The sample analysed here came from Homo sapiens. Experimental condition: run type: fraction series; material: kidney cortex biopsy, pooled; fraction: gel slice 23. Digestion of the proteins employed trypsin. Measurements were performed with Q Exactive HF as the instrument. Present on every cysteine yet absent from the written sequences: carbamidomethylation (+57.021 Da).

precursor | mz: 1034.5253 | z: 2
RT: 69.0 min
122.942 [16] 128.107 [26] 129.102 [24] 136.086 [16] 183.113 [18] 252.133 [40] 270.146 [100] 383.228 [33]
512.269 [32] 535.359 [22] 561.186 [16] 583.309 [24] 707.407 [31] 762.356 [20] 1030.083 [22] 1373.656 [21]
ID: [+42.0106]-LNLEAINYMAADGDFKIK
ID confidence: low
Other candidates: none
Neutral mass: 2067.036 Da
Fragment matches:
535.359  y4
707.407  y6
270.146  b2
383.228  b3
512.269  b4
583.309  b5
129.102  y1-H2O
252.133  b2-H2O
128.107  a1